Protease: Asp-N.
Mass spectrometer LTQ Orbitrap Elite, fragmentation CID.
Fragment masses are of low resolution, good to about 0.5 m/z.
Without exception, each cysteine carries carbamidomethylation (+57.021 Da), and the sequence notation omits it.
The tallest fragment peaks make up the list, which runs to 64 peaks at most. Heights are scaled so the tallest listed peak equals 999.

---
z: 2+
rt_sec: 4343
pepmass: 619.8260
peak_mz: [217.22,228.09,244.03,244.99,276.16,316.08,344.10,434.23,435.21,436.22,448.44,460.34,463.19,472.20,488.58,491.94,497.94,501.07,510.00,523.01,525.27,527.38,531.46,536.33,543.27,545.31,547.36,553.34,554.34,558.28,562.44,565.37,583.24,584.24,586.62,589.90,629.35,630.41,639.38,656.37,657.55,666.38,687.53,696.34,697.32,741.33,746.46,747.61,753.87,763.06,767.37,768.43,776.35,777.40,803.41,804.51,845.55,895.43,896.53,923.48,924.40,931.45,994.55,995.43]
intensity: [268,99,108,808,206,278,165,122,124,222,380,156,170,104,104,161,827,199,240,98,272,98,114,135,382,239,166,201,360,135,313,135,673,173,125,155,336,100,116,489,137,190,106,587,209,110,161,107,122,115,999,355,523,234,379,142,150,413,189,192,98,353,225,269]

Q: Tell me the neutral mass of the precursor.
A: Neutral mass: 1237.637 Da; formula: (m/z − 1.00728) × 2.

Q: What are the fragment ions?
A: [(436.22, "y4"), (583.24, "y5 +F"), (696.34, "y6 +I"), (767.37, "y7 +A"), (895.43, "y8 +K"), (448.44, "y8++"), (994.55, "y9 +V"), (497.94, "y9++"), (562.44, "y10++ +E"), (244.99, "b2 +DE"), (344.10, "b3 +V"), (472.20, "b4 +K"), (543.27, "b5 +A"), (656.37, "b6 +I"), (803.41, "b7 +F"), (931.45, "b8 +K"), (525.27, "b5-H2O"), (639.38, "b6-NH3"), (316.08, "a3"), (584.24, "y5 isotope"), (657.55, "b6 isotope"), (697.32, "y6 isotope"), (768.43, "y7 isotope"), (804.51, "b7 isotope"), (896.53, "y8 isotope")]

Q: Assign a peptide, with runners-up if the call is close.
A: DEVKAIFKSAM
Confidence in the match: very high

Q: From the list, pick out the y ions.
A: y4, y5, y6, y7, y8, y9 and y10.

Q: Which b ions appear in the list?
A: b2, b3, b4, b5, b6, b7 and b8.

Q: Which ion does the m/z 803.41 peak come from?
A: Ion b7 is the peak at m/z 803.41: the first 7 residues (DEVKAIF), charge 1+.